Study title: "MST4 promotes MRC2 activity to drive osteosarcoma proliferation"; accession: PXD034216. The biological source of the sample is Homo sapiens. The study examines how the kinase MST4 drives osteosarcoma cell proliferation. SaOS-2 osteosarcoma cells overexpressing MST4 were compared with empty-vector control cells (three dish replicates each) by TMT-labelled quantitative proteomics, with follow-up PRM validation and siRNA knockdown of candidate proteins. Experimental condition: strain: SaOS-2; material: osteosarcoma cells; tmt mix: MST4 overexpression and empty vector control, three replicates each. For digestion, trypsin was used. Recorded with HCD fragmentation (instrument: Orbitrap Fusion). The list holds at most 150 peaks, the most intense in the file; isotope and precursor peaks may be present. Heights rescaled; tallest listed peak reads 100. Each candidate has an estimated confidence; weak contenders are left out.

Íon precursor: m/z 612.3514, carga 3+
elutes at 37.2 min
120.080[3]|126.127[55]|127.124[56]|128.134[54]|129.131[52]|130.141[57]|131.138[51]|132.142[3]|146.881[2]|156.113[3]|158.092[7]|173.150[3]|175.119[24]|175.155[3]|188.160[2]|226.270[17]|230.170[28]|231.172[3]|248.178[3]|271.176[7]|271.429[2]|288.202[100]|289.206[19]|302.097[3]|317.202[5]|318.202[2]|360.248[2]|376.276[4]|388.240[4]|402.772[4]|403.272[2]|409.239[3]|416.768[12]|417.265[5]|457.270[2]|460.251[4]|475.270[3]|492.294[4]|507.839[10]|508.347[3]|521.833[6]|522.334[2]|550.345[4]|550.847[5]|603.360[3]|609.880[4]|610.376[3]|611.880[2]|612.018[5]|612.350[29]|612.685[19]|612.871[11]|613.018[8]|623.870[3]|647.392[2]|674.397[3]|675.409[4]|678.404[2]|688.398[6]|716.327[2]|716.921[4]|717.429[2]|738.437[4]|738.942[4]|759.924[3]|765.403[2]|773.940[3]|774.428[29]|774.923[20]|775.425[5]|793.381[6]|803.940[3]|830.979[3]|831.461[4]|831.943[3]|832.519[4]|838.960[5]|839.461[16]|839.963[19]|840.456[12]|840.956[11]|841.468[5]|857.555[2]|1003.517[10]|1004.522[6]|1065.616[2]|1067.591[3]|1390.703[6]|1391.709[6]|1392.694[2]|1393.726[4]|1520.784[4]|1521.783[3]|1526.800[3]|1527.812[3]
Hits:
1) [TMT6plex]-SASK[TMT6plex]PIGFEGDLR (99%)
Formula: C76[13C]8H137N19[15N]2O24
Calculated monoisotopic mass: 1834.0354 Da
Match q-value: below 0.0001
Taxon: Homo sapiens
Order taken from the database: P5-I6
Labelled peaks: 175.119: y1 +R, 288.202: y2 +L, 460.251: y4 +GD, 793.381: y7 +GFE, 1003.517: y9 +PI, 759.924: y12(2+) +ASK[TMT6plex], 317.202: b1 +[TMT6plex]-S, 388.240: b2 +A, 475.270: b3 +S, 832.519: b4 +K[TMT6plex], 416.768: b4(2+), 521.833: b6(2+) +PI, 550.345: b7(2+) +G, 623.870: b8(2+) +F, 688.398: b9(2+) +E, 716.921: b10(2+) +G, 774.428: b11(2+) +D, 830.979: b12(2+) +L, 158.092: y1-17, 271.176: y2-17, 360.248: a2, 612.350: precursor(3+), 302.097: EGD internal, 120.080: immonium F, 230.170: cleaved tag, 126.127: tag reporter, 127.124: tag reporter, 128.134: tag reporter, 129.131: tag reporter, 130.141: tag reporter, 131.138: tag reporter, 132.142: tag reporter+i, 231.172: cleaved tag+i, 289.206: y2+i, 318.202: b1+i, 522.334: b6(2+)+i, 550.847: b7(2+)+i, 612.685: precursor(3+)+i, 613.018: precursor(3+)+2i, 717.429: b10(2+)+i, 774.923: b11(2+)+i, 775.425: b11(2+)+2i, 1004.522: y9+i